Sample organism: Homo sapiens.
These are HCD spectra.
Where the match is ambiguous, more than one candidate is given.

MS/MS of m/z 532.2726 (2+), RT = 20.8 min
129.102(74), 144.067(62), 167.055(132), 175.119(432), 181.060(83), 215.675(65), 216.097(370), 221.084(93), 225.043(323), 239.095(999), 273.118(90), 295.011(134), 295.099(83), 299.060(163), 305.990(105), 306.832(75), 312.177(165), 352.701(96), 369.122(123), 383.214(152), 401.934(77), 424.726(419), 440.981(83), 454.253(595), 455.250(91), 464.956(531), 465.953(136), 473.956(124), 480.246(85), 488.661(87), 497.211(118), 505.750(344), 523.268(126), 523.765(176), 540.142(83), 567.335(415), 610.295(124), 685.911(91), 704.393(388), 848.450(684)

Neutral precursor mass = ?
Evaluating 2 × (m/z − 1.00728) gives 1062.531 Da.

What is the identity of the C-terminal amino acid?
That is arginine (R).

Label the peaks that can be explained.
mz,ion
175.119,y1
312.177,y2
383.214,y3
454.253,y4
567.335,y5
704.393,y6
352.701,y6 2+
848.450,y8
424.726,y8 2+
216.097,b2
273.118,b3
497.211,b5
610.295,b6
480.246,y9-NH3 2+
523.268,p-H2O 2+
523.765,p-NH3 2+

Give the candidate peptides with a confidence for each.
SQGSHLAAHR (secure, 99%)